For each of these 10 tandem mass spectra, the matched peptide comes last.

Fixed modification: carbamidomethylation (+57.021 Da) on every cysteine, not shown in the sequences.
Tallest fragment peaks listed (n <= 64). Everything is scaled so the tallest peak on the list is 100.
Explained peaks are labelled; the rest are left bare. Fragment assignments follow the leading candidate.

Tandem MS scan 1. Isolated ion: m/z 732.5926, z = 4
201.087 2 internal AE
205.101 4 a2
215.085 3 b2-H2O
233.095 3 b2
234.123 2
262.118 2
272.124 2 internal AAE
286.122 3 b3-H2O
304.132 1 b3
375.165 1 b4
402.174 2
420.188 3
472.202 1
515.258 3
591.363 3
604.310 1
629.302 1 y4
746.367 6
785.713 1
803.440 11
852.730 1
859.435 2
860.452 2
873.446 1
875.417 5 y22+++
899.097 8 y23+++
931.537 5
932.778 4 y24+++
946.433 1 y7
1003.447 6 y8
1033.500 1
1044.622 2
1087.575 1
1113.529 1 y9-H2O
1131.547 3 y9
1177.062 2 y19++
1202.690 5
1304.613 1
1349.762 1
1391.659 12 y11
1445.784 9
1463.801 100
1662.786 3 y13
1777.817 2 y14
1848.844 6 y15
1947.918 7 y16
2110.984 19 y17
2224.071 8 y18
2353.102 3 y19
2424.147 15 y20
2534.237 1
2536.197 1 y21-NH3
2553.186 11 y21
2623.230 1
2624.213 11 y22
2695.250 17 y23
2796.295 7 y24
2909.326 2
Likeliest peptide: MTAAEAEIYVADRDPYKGSTEYYQR
ID confidence: 99%

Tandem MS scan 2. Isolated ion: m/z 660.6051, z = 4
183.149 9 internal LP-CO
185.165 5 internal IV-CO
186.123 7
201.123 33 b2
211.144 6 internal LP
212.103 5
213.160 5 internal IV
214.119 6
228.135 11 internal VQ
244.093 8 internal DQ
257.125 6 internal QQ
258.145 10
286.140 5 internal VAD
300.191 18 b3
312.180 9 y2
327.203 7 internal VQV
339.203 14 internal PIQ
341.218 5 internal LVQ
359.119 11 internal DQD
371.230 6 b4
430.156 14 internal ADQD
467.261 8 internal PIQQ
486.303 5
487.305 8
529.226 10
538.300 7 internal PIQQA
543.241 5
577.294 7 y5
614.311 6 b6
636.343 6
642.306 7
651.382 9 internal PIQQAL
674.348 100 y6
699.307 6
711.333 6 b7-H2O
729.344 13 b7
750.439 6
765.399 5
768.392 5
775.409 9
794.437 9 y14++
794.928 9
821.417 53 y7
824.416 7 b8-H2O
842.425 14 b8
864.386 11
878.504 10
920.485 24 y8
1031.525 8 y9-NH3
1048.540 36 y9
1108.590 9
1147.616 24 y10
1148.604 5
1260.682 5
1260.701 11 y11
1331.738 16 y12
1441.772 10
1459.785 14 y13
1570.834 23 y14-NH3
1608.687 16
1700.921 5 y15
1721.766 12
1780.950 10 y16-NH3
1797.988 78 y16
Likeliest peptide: SIVADQDLPIQQALVQVFPGAHHR
ID confidence: 99%

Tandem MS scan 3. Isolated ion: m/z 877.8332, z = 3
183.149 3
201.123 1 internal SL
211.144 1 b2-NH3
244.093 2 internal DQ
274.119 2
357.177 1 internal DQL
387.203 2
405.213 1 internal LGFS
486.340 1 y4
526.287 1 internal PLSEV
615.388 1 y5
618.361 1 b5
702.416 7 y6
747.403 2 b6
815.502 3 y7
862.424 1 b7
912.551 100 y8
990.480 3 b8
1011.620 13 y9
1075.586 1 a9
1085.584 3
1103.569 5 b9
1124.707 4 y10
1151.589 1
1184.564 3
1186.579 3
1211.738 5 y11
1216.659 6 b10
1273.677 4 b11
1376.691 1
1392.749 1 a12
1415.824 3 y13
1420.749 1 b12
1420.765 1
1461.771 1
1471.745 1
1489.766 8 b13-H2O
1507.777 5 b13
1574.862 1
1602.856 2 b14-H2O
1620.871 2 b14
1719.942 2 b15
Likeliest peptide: VKNYLEDQLLGFSLVPLSEVIVR
ID confidence: 99%

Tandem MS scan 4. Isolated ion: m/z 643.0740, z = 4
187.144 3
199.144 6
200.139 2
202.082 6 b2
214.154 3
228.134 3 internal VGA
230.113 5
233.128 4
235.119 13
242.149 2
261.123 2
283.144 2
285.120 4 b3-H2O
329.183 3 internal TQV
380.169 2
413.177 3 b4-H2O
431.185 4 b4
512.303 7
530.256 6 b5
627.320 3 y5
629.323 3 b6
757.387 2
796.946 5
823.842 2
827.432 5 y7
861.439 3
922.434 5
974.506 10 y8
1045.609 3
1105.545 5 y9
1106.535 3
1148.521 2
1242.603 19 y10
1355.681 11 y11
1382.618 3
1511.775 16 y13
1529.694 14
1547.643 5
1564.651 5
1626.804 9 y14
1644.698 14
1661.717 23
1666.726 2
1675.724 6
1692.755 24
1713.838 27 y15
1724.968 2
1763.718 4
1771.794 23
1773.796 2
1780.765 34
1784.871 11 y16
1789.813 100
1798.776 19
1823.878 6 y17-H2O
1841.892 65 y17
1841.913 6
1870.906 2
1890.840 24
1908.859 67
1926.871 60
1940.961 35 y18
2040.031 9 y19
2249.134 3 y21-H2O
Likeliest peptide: NSTQVVVGASDGVIHMFSIDHISR
ID confidence: 99%

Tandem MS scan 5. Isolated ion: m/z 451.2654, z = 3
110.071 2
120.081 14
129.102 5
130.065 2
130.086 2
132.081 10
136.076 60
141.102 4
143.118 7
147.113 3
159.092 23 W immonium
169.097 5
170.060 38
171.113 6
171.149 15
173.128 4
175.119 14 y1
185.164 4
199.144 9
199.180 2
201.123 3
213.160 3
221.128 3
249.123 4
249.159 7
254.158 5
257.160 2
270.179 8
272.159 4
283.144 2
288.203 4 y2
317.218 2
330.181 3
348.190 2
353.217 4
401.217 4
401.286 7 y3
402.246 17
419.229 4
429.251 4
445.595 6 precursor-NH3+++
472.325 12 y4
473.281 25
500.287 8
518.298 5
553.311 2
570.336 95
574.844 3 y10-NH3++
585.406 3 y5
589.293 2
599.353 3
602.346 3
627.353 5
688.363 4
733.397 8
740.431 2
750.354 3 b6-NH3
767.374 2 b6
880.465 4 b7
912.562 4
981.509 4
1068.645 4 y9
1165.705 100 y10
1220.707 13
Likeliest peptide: WPRPETLALLR
ID confidence: 99%

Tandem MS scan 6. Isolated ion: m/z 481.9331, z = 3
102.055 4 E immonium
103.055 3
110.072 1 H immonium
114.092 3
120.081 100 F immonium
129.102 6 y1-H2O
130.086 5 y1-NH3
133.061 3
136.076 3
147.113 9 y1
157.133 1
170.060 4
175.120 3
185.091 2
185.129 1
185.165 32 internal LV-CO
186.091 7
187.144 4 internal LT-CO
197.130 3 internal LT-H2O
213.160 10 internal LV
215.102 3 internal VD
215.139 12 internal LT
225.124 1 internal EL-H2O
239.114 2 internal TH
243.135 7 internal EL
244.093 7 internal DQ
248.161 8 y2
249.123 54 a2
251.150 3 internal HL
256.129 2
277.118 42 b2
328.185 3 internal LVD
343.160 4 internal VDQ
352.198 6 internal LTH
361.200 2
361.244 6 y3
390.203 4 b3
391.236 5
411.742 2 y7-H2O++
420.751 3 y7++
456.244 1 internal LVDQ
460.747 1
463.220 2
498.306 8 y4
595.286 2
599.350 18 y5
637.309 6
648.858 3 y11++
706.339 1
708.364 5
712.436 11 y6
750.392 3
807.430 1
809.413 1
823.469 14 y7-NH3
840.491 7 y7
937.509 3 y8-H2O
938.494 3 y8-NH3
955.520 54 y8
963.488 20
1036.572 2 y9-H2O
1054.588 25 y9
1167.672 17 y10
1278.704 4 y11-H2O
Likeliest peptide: FELVDQLTHLTK
ID confidence: 99%

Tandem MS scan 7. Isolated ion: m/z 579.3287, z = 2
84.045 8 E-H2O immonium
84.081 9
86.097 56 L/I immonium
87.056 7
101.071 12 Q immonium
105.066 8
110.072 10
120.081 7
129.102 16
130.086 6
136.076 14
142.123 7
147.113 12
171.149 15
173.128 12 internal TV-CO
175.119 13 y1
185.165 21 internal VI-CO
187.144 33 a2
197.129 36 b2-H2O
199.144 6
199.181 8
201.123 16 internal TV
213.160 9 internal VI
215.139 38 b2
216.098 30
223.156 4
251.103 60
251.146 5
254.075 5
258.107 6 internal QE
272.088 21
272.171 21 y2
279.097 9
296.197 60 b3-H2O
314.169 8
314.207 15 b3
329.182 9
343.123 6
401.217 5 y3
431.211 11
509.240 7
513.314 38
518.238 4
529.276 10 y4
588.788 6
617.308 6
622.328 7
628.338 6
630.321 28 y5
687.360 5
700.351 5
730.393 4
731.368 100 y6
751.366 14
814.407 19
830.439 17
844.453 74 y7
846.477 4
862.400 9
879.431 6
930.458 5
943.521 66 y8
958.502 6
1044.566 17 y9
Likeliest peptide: ITVITTQEPR
ID confidence: 99%

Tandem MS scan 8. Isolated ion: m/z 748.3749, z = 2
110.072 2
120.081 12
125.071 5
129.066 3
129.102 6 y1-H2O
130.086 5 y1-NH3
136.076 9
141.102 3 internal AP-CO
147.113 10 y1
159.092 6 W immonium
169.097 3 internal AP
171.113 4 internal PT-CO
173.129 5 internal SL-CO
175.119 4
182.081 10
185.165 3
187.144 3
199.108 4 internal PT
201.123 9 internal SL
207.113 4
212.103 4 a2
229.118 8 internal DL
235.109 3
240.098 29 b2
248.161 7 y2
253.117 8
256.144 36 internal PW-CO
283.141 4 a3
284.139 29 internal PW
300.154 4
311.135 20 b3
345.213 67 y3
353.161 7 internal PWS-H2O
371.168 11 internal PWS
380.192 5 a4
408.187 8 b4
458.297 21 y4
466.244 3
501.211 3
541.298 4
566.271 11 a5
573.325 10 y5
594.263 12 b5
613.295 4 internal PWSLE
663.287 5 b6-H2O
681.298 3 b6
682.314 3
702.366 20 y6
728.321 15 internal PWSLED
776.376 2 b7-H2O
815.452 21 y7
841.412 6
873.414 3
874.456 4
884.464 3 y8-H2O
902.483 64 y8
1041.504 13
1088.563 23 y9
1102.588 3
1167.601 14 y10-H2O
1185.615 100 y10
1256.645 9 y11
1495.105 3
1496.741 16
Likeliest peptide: (pyro)-QQAPWSLEDLPTK
ID confidence: 99%

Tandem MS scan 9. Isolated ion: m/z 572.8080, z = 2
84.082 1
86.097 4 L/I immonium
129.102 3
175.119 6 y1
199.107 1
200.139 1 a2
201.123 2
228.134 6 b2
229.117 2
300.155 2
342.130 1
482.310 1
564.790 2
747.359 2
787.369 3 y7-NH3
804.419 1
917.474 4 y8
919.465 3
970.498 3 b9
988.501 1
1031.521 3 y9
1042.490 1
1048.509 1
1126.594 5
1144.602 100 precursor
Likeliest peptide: LNISAAERDR
ID confidence: 90%

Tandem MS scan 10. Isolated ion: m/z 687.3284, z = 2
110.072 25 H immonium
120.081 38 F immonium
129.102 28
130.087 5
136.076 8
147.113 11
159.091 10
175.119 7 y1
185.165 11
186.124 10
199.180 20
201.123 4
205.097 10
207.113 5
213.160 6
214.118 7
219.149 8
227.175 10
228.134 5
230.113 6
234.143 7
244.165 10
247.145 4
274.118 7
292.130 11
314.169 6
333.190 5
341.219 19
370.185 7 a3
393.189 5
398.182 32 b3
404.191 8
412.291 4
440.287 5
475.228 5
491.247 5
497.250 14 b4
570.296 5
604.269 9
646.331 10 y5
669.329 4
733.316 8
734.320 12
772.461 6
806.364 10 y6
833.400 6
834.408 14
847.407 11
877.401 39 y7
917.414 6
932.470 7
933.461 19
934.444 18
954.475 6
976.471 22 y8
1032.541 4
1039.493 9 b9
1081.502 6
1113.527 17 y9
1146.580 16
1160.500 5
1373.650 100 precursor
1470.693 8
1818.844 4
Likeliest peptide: (ac)-AFHVACPITCR
ID confidence: 99%

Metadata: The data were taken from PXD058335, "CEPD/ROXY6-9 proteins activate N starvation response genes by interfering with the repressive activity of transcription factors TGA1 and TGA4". The sample was taken from Arabidopsis thaliana. Digest: trypsin. Spectrometer: Q Exactive HF. Peaks come from MaxQuant's processed lists, in which most multiply charged fragments are given as 1+.